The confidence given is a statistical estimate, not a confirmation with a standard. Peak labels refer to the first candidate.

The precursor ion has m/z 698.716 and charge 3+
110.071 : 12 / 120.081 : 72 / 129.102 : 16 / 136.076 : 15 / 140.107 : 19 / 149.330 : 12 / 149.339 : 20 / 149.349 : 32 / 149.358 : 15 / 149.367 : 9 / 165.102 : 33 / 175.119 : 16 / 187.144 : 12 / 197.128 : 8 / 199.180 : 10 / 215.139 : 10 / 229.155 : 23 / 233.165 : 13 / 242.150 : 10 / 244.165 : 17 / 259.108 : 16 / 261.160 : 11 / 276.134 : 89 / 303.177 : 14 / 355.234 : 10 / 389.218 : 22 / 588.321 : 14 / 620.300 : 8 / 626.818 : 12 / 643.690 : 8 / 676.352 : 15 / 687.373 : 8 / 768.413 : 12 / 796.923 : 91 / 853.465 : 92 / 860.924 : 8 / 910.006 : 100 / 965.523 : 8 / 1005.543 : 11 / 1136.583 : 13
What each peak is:
- 175.119: y1
- 303.177: y2
- 588.321: y4
- 626.818: y10++
- 676.352: y11++
- 768.413: y12++
- 796.923: y13++
- 853.465: y14++
- 910.006: y15++
- 276.134: b2
- 389.218: b3
- 965.523: y16-NH3++
- 259.108: b2-NH3
- 242.150: int QI
- 355.234: int QIL
- 120.081: immonium F
- 136.076: immonium Y
Peptide: FQILGK[Propionyl]VYSVLSDREQR
Estimated probability: 0.90
Other possibilities: none in contention
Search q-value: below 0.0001 | Protein's organism: Homo sapiens

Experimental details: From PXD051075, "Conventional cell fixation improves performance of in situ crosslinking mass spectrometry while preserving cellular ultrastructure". Organisms in this study: Escherichia coli and Homo sapiens. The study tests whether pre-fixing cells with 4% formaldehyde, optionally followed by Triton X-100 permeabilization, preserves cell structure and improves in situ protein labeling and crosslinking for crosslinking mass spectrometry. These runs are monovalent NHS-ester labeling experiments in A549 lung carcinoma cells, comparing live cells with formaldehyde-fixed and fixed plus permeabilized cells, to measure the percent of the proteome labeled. The protein sample was treated with trypsin for digestion. The instrument was Orbitrap Eclipse, and the fragmentation method was HCD.